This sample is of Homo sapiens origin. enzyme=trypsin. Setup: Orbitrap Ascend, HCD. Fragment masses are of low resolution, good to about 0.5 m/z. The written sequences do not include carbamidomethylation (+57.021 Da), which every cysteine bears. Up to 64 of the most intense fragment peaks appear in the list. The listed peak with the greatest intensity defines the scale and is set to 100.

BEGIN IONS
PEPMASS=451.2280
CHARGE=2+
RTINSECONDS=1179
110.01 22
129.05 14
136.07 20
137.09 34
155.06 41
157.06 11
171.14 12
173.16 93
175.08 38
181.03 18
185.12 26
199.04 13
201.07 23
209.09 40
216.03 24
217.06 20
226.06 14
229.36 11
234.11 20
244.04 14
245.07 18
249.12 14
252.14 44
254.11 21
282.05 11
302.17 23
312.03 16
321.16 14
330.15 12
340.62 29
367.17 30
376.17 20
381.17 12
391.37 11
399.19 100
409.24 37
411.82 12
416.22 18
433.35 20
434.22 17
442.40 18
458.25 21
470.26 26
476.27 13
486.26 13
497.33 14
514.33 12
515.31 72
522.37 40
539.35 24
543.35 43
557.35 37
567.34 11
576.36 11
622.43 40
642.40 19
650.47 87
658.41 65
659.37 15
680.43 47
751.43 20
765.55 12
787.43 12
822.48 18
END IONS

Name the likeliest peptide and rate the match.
{"NETSAPFK(+8)": "99%"}

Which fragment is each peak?
y3 399.19
y6 658.41
y1 155.06
y5 557.35
y1-18 137.09
y4 470.26
a2 216.03
y2 302.17
parent-18^2 442.40
y6+i 659.37
b2 244.04
b2-18 226.06
y7 787.43
y3-18 381.17

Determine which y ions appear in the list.
y1, y2, y3, y4, y5, y6 and y7.